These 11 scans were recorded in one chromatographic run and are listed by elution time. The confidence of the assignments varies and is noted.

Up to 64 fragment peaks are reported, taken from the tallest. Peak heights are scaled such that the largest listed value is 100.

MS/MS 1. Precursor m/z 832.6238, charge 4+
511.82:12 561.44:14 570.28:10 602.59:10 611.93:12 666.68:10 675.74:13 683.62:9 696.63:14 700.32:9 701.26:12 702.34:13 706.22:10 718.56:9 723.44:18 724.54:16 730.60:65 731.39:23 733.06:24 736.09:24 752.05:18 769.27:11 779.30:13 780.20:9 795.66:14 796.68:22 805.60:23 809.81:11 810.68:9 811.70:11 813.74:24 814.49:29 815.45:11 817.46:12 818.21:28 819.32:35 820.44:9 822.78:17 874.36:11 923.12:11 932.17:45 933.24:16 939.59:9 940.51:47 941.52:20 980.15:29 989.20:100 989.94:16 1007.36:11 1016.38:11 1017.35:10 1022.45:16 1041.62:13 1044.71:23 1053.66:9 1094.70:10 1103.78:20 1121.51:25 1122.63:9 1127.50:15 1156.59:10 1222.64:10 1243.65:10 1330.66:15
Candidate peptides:
  SLNRMQYEVTQNNGTEPPFQN(deam)EYWDHK as its M+1 isotope, outside chance
  SLNRMQYEVTQN(deam)N(deam)GTEPPFQNEYWDHK, outside chance
  SLNRMQYEVTQNN(deam)GTEPPFQN(deam)EYWDHK, outside chance
  SLNRMQYEVTQNN(deam)GTEPPFQ(deam)NEYWDHK, outside chance
Peak identities for the first candidate:
mz,ion
511.82,b8 2+
561.44,b9 2+
611.93,b10 2+
733.06,b12 2+
932.17,y15 2+
989.20,y16 2+
1022.45,b8
1103.78,y18 2+ or b19 2+
1121.51,b9
1122.63,b9 13C
1222.64,b10

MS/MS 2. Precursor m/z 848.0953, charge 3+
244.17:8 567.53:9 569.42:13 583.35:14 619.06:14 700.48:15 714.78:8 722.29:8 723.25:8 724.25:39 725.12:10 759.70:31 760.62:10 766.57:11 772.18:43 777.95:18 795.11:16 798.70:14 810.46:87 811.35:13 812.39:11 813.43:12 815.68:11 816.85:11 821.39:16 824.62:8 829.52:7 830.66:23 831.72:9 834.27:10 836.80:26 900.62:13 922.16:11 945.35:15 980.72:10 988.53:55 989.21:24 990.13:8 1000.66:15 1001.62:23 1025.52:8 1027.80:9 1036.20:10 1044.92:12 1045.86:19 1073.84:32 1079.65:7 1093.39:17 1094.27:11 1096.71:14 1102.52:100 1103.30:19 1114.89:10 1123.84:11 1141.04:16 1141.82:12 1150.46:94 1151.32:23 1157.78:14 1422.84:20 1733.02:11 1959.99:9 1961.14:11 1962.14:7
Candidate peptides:
  NPQGGISNQEAPIHVSNVMPLDPK, secure
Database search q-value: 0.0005 | Termini: one end was not made by the enzyme
Peak identities:
mz,ion
244.17,y2
567.53,b6
569.42,y5
619.06,y11 2+
700.48,y6
714.78,y13-H2O 2+
722.29,b14 2+
724.25,y13 2+
759.70,y14 2+
772.18,b15 2+
777.95,y22 3+
810.46,y23 3+
815.68,b16 2+
922.16,b18 2+
945.35,y17 2+
988.53,y18 2+
1000.66,y9
1025.52,b10
1036.20,b20 2+ or y19-H2O 2+
1044.92,y19 2+
1073.84,y20 2+
1079.65,b11-NH3
1096.71,b11
1102.52,y21 2+
1141.04,b22-H2O 2+
1150.46,b22 2+

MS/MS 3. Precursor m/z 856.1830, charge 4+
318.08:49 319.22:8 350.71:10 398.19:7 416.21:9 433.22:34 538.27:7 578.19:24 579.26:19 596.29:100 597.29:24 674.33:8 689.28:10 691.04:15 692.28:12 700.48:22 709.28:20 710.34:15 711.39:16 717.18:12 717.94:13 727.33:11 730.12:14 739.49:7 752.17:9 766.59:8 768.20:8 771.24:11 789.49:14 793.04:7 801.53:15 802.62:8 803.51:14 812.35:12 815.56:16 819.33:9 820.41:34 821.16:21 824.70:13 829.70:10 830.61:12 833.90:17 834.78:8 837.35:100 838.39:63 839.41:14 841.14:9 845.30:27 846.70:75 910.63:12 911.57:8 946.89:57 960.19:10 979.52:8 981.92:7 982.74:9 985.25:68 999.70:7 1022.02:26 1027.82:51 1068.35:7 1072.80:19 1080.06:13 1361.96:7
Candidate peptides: unassigned

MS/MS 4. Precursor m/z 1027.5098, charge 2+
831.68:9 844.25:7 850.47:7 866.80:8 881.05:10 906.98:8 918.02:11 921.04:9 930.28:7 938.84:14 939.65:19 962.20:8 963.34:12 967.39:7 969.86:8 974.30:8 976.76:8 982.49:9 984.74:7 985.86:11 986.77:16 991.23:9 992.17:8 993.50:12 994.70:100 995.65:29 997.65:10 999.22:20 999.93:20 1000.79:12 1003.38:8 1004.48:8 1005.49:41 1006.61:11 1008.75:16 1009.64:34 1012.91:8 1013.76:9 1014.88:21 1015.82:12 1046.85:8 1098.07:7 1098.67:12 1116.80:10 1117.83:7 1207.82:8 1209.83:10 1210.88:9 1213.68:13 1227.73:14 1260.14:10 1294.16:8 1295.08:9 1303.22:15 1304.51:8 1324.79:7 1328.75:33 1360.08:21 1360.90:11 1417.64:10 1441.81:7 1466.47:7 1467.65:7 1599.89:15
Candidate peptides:
  VNQIGTLTETFDAIE(cam)M(ox)AK, outside chance
  VNQIGTLTETFD(cam)AIEM(ox)AK, outside chance
The peaks do not settle the modification site.
Peak identities for the first candidate:
mz,ion
850.47,y7
921.04,y16 2+
939.65,b9-NH3
997.65,y8
1098.67,y9
1227.73,y10
1328.75,y11
1441.81,y12
1599.89,y14

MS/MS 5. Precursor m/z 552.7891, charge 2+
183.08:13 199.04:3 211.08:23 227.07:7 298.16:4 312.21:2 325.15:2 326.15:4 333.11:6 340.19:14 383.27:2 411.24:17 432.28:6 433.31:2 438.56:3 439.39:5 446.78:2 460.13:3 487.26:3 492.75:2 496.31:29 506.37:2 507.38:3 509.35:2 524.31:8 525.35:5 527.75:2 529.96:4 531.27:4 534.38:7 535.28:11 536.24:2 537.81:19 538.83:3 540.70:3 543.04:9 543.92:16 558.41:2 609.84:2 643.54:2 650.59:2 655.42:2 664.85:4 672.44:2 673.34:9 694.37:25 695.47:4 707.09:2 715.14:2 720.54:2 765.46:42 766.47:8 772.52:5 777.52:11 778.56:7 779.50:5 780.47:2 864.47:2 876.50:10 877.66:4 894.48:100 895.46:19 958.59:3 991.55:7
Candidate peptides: unknown

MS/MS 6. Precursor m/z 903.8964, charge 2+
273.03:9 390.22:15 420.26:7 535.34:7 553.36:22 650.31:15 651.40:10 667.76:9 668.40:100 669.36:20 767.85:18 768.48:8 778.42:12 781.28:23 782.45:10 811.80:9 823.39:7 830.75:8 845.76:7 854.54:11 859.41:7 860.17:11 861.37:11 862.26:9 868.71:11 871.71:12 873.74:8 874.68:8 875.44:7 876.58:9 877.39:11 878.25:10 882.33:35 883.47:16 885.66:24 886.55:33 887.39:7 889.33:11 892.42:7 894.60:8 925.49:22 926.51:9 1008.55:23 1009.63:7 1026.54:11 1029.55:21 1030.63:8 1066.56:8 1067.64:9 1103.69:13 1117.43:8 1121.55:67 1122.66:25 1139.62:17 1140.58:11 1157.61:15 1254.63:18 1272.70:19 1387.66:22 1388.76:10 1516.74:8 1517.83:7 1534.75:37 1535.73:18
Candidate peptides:
  (+26)-VFFDDQM(ox)TIDYNEK, favoured
Peak identities:
mz,ion
390.22,y3
420.26,b3
553.36,y4
650.31,b5
668.40,y5
669.36,y5 13C
767.85,y12 2+
778.42,b6
882.33,y7
883.47,y7 13C
925.49,b7
926.51,b7 13C
1008.55,b8-H2O
1026.54,b8
1029.55,y8
1030.63,y8 13C
1121.55,b9-H2O
1122.66,b9-H2O 13C
1139.62,b9
1157.61,y9
1254.63,b10
1272.70,y10
1387.66,y11
1388.76,y11 13C
1516.74,y12-H2O
1517.83,y12-H2O 13C
1534.75,y12
1535.73,y12 13C

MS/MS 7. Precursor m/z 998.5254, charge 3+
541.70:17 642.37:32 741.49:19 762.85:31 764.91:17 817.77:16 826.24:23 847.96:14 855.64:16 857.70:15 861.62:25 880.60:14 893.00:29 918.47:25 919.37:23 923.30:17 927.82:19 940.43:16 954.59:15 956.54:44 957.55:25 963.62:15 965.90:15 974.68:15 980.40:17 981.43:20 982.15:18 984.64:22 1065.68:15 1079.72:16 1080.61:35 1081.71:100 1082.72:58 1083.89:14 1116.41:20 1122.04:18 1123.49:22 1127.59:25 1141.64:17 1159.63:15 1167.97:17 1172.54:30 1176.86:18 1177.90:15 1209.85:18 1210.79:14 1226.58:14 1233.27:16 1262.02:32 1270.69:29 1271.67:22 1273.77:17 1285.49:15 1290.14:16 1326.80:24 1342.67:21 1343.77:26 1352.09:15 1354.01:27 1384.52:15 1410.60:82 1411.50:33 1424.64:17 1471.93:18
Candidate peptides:
  NNILSQ(deam)ASQAMLAQANQQPQ(deam)NVLQLLR, outside chance
  N(deam)NILSQASQAMLAQANQQPQ(deam)NVLQLLR, outside chance
  NNILSQASQ(deam)AMLAQANQQPQ(deam)NVLQLLR, outside chance
  NNILSQASQAMLAQANQ(deam)QPQ(deam)NVLQLLR, outside chance
The peaks do not settle the modification site.
Peak identities for the first candidate:
mz,ion
642.37,y5
741.49,y6
762.85,b15-H2O 2+
826.24,y14 2+
855.64,y7
861.62,y15 2+
893.00,b17 2+
984.64,y8
1081.71,y9
1082.72,y9 13C
1141.64,b11-H2O
1159.63,b11
1176.86,b22 2+
1209.85,y10
1210.79,y10 13C
1233.27,b23 2+
1326.80,y24 2+
1343.77,b13
1354.01,b25 2+
1410.60,b26 2+
1471.93,b14

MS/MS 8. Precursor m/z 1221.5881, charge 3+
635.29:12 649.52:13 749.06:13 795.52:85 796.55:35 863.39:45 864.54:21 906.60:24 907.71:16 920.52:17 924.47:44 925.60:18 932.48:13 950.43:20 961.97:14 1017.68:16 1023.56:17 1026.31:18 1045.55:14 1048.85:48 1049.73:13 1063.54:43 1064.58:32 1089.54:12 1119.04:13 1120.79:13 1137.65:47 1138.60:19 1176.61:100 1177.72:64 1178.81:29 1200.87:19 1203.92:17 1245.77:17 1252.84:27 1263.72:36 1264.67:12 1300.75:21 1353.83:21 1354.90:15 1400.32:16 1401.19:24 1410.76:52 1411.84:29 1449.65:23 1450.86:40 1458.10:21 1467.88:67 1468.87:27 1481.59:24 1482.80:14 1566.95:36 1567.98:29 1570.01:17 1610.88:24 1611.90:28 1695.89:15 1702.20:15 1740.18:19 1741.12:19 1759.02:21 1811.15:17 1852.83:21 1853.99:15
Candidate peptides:
  M(ox)FTEQ(-nh3)LDSIISFAEELNEVNTDNVEPTTHVLK, favoured
Peak identities:
mz,ion
795.52,y7
796.55,y7 13C
906.60,y8-H2O
907.71,y8-H2O 13C
924.47,y8
925.60,y8 13C
961.97,y17 2+
1023.56,y9
1048.85,b18 2+
1120.79,y10-NH3
1137.65,y10
1138.60,y10 13C
1252.84,y11
1263.72,b22 2+
1353.83,y12
1354.90,y12 13C
1400.32,y25 2+
1450.86,y13-NH3
1458.10,y26 2+
1467.88,y13
1468.87,y13 13C
1566.95,y14
1567.98,y14 13C
1570.01,y28 2+
1611.90,b14
1695.89,y15

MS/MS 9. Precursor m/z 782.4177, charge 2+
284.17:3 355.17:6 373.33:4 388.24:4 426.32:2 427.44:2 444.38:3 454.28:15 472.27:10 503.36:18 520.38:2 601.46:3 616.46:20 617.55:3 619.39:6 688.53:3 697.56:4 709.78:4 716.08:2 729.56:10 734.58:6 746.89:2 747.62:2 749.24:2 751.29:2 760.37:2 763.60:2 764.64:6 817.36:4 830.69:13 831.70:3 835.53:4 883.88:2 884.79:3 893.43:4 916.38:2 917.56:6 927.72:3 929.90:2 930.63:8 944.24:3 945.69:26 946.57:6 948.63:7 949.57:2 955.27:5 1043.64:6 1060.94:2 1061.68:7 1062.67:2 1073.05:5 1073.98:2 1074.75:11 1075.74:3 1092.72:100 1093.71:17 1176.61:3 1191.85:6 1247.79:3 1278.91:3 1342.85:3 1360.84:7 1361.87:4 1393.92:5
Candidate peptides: no peptide assigned

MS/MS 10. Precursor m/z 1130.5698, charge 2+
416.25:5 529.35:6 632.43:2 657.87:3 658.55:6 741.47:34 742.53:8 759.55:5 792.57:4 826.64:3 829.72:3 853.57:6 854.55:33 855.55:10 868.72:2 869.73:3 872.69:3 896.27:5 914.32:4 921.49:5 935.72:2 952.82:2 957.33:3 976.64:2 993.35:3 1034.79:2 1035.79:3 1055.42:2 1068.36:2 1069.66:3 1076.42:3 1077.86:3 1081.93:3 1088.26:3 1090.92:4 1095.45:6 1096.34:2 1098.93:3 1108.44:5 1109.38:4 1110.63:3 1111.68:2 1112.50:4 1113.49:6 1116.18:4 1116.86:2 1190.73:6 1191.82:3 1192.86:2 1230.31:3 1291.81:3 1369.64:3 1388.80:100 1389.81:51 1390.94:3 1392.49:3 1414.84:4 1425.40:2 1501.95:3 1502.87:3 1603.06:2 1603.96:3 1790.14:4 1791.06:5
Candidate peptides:
  (+26)-LFELETIPGSLIEC(cam)IAEGDK, probable
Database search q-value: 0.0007
Peak identities:
mz,ion
416.25,b3
529.35,b4
632.43,y6
658.55,b5
741.47,b6-H2O
742.53,b6-H2O 13C
759.55,b6
792.57,y7
854.55,b7-H2O
855.55,b7-H2O 13C
872.69,b7
921.49,y8
1113.49,b10
1291.81,y12
1388.80,y13
1389.81,y13 13C
1501.95,y14
1502.87,y14 13C
1603.06,y15
1603.96,y15 13C

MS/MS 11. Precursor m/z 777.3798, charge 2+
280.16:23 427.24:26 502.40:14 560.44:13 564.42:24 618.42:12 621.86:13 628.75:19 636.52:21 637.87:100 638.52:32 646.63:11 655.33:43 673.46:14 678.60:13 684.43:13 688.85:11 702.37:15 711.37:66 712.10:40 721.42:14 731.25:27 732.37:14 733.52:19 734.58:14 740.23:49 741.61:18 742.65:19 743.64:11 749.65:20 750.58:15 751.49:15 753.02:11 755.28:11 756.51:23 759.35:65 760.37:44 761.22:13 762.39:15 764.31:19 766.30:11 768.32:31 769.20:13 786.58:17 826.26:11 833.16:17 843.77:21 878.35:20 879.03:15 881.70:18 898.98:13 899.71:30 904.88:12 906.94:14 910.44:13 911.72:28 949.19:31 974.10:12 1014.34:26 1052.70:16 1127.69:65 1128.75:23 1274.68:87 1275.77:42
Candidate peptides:
  (+26)-ESSTAGNILDLFFGG, favoured
Peak identities:
mz,ion
280.16,y3
427.24,y4
502.40,b5
655.33,y6
673.46,b7
786.58,b8
881.70,y8
899.71,b9
1014.34,b10
1052.70,y10
1127.69,b11
1128.75,b11 13C
1274.68,b12
1275.77,b12 13C

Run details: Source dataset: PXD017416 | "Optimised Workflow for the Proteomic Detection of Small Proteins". Source species: Bacillus subtilis subsp. subtilis str. 168. Conditions of this sample: strain: 168 trp+; material: cells (intracellular proteins); extract: Lys-C digest; method: LTQ Orbitrap Elite, CID. Tandem mass spectra were obtained by CID. Fragment masses are of low resolution, good to about 0.5 m/z.